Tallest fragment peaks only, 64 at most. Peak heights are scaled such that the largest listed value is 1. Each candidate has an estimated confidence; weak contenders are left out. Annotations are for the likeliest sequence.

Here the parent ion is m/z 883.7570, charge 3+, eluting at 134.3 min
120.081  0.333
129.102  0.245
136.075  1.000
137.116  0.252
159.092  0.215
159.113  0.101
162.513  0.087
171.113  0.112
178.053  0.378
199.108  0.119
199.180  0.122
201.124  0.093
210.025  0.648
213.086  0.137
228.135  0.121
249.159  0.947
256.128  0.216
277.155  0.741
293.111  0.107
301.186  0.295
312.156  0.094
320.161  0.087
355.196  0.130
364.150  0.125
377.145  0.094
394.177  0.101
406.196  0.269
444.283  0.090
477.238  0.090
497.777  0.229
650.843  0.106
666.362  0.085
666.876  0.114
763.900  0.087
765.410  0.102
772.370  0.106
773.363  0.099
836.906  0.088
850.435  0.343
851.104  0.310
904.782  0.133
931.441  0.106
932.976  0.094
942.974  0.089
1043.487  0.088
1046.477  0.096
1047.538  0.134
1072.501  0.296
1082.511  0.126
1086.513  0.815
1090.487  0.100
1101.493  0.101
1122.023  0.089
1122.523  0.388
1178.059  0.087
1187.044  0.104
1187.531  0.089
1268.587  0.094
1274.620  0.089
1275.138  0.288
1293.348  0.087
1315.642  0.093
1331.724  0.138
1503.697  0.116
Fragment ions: 394.177 y3 +SC[Carbamidomethyl]K, 773.363 y6 +HEI, 1086.513 y18^2, 1122.023 y19^2 +A, 277.155 b2 +IY, 406.196 b3 +E, 477.238 b4 +A, 129.102 y1-H2O, 377.145 y3-NH3, 1178.059 y20-NH3^2, 249.159 a2, 312.156 internal-PDV, 364.150 internal-YEA, 136.075 immonium Y, 159.092 immonium W, 1122.523 y19^2+i
Suggested sequence: IYEAPDVMNLSQWSLQHEISC[Carbamidomethyl]K selected as M+1 [tentative, 45%] or IYEAPDVMNLSQWSLQ[Deamidated]HEISC[Carbamidomethyl]K [doubtful, 10%] or IYEAPDVMNLSQ[Deamidated]WSLQHEISC[Carbamidomethyl]K [doubtful, 5%]
Neutral mass: 2648.249 Da (M+1 peak)

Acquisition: Organism: Homo sapiens. Sample conditions: material: UPS1 protein standard spike-in; dose: 300 fmol UPS1; method: Q Exactive shotgun LC-MS/MS. For digestion, trypsin was used. Tandem mass spectra were obtained by HCD.